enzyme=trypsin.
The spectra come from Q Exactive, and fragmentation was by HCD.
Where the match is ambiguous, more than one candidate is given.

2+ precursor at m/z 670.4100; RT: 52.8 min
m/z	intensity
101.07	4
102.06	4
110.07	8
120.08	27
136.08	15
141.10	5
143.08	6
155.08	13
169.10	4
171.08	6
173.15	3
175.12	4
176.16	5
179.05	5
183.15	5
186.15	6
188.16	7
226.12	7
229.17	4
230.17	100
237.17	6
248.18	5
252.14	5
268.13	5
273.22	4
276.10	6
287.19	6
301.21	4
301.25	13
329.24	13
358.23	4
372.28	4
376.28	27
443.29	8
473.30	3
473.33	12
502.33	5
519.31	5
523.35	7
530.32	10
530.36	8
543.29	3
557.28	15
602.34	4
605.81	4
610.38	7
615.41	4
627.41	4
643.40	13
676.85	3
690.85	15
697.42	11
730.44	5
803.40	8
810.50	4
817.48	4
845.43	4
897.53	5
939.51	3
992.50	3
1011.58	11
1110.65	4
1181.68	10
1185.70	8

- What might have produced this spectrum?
  (tmt)-VNSLSSFK(tmt) - almost certain

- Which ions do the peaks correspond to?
  intact tag = 230.17, imm(F) = 120.08, y1 = 376.28, b1 = 329.24, a1 = 301.25, b4 = 643.40, y7 = 1011.58, y4 = 697.42, b3 = 530.32, b2 = 443.29, y2 = 523.35, y3 = 610.38, b5 = 730.44, a3 = 502.33, y6 = 897.53, b6 = 817.48, a4 = 615.41, y5 = 810.50